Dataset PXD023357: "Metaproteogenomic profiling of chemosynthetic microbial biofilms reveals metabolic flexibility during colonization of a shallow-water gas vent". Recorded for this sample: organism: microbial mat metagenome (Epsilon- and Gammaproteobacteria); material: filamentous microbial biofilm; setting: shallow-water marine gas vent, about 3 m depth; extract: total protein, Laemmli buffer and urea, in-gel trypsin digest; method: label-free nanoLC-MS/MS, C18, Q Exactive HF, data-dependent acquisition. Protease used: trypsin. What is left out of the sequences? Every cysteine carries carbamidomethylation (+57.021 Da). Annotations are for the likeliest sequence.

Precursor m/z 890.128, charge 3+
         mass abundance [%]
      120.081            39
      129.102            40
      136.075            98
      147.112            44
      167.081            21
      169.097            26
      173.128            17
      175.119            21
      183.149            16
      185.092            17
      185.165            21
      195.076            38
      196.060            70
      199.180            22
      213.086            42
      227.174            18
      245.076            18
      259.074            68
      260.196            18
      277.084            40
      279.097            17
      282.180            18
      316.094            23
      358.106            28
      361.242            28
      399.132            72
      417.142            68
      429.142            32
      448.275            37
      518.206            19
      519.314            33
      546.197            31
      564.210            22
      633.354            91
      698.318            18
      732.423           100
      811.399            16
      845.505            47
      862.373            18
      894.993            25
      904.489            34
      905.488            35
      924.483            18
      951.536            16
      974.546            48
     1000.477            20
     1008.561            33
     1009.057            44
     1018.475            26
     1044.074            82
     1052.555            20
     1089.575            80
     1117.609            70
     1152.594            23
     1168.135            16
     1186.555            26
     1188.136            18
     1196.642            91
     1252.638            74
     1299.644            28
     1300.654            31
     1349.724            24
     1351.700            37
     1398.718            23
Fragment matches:
ion	m/z
y1	147.112
y2	260.196
y3	361.242
y4	448.275
y5	519.314
y6	633.354
y7	732.423
y8	845.505
y9	974.546
y10	1089.575
y11	1252.638
y12	1351.700
y16^2	894.993
y17^2	951.536
y18^2	1008.561
y19^2	1044.074
y20^2	1117.609
y21^2	1168.135
y22^2	1196.642
b2	277.084
y1-H2O	129.102
y22-NH3^2	1188.136
b2-CH4SO	213.086
b2-H2O	259.074
b3-H2O	316.094
b4-H2O	417.142
b5-H2O	564.210
b8-H2O	862.373
b9-H2O	1018.475
b11-H2O	1186.555
b12-H2O	1299.644
b13-H2O	1398.718
int PA	169.097
int DE	245.076
int YD	279.097
int PAI	282.180
immonium F	120.081
immonium Y	136.075
y18^2 13C	1009.057
b12-H2O 13C	1300.654
Candidate: EM[Oxidation]GTFANLRPAIVYDELVNASTLK - 99%
Monoisotopic mass: 2667.3578 Da; Explained intensity: 72%; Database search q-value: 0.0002; Stretches of unproven order: E1-M2, R9-I12